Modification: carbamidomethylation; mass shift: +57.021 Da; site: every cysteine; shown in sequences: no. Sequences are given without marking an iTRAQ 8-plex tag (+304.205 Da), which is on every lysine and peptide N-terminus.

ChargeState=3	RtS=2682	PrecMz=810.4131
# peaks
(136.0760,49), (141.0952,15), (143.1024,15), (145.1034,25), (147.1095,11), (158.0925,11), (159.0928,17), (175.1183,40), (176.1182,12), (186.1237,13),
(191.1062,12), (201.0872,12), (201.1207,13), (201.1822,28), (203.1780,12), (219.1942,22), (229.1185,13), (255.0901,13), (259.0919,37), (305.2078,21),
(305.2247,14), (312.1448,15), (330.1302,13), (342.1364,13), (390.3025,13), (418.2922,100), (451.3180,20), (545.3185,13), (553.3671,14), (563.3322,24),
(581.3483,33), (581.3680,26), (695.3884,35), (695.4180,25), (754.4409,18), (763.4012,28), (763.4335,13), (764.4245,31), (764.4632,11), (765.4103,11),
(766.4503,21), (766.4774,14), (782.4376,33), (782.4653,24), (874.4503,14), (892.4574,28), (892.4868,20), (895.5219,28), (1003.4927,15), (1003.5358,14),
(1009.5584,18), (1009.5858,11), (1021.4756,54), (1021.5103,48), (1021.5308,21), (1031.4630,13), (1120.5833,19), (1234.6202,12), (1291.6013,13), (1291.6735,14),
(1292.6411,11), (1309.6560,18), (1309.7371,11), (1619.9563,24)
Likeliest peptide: LYNSLNEGNVEEAEQFLR (prob. 99%)
Modified residues: only the fixed ones
Error: -0.1 ppm
Explained intensity: 52%
Neutral mass: 2428.217 Da
Peak assignments: 136.0760 [imm(Y)], 158.0925 [y1-NH3], 175.1183 [y1], 201.0872 [internal EA], 229.1185 [internal VE], 259.0919 [internal EE], 330.1302 [internal EEA], 390.3025 [a1], 418.2922 [b1], 545.3185 [y4-H2O], 553.3671 [a2], 563.3322 [y4], 581.3680 [b2], 754.4409 [a4], 763.4012 [y6], 764.4245 [b4-H2O], 765.4103 [b4-NH3], 782.4376 [b4], 874.4503 [y7-H2O], 892.4574 [y7], 895.5219 [b5], 1003.4927 [y8-H2O], 1009.5584 [b6], 1021.5103 [y8], 1120.5833 [y9], 1234.6202 [y10], 1291.6735 [b9-H2O], 1292.6411 [b9-NH3], 1309.6560 [b9]

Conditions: In terms of species, the sample is from Arachis hypogaea. Experimental condition: run type: fraction series; material: shell; extract: high-pH reversed-phase peptide fraction; itraq channels: mixed treatment conditions. Protein cleavage by trypsin. Measurements were performed with TripleTOF 5600 as the instrument.